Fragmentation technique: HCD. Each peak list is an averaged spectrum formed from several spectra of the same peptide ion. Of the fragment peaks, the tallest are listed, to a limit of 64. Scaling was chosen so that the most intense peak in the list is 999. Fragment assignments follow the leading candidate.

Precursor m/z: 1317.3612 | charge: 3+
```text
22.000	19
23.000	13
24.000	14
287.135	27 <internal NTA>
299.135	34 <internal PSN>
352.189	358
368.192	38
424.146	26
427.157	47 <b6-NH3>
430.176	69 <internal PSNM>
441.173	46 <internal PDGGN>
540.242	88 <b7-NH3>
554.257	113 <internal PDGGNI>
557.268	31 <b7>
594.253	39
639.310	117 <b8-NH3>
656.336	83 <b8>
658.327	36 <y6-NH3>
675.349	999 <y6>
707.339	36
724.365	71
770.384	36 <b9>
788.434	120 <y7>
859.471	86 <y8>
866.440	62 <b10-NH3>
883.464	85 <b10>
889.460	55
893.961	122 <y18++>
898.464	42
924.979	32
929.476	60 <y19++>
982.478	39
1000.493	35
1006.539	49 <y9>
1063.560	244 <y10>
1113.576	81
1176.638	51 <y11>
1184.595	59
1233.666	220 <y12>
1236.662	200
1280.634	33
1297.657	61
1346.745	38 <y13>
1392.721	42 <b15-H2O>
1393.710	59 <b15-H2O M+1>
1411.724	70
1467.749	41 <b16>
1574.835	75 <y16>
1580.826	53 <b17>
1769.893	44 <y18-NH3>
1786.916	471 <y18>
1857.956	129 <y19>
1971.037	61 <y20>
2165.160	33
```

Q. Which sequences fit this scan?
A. GNSGGALVNLN(+0.98)GELIGINTAILAPDGGNIGIGFAIPSNMVK (0.98)

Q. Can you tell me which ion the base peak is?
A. Assignment for m/z 675.349: y6, i.e. the last 6 residues (PSNMVK), charge 1+.

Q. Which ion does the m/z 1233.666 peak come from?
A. m/z 1233.666 corresponds to y12, i.e. the last 12 residues (GIGFAIPSNMVK), charge 1+.

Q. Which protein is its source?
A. Periplasmic serine endoprotease DegP (degP, P0C0V0), residues 234 to 274.

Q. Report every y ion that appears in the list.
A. y6, y7, y8, y9, y10, y11, y12, y13, y16, y18, y19 and y20.